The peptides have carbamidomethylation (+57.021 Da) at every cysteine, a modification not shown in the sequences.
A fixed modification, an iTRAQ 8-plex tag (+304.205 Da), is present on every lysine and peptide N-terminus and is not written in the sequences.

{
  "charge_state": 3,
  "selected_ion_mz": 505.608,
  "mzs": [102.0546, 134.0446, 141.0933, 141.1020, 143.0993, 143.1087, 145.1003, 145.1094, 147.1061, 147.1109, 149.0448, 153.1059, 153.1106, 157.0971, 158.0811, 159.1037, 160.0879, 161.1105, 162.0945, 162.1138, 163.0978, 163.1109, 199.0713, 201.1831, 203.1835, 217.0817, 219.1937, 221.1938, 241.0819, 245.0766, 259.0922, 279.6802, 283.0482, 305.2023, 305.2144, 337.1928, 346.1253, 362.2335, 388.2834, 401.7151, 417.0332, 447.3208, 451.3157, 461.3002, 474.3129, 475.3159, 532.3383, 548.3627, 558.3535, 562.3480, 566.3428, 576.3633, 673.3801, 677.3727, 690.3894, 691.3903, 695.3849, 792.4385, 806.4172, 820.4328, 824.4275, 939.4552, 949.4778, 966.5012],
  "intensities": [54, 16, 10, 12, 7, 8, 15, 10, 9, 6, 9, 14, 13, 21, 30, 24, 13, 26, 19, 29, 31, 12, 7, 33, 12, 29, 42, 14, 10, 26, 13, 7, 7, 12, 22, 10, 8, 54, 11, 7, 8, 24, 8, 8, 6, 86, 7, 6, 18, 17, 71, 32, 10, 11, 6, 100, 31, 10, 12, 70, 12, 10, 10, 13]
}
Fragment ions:
- imm. E, 102.05
- y(1)+, 134.04
- internal TD-H2O, 199.07
- internal TD, 217.08
- internal EE-H2O, 241.08
- internal DE, 245.08
- internal EE, 259.09
- intact tag, 305.21
- internal TDE, 346.13
- b(1)+, 362.23
- a(2)+, 447.32
- b(2)+, 475.32
- b(3)-H2O+, 558.35
- internal EK, 562.35
- y(2)+, 566.34
- b(3)+, 576.36
- b(4)-H2O+, 673.38
- y(3)-H2O+, 677.37
- b(4)+, 691.39
- y(3)+, 695.38
- a(5)+, 792.44
- y(4)-H2O+, 806.42
- b(5)+, 820.43
- y(4)+, 824.43
- y(5)+, 939.46
- b(6)+, 949.48
First choice: GLTDEEKD [99%]
Modifications: only the fixed ones; Chemical formula: C50[13C]14H107N15[15N]2O24; Theoretical neutral mass: 1513.8085 Da; Intensity explained: 59%; Precursor neutral mass: 1513.802 Da

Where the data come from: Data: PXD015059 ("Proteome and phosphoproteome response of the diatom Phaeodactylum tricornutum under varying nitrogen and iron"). Species of origin: Phaeodactylum tricornutum. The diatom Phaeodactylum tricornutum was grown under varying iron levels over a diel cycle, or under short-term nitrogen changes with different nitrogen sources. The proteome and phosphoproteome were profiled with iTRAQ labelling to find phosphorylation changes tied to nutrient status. Conditions of this sample: material: cells; fraction: fraction 1. The spectra were recorded on LTQ Orbitrap Velos.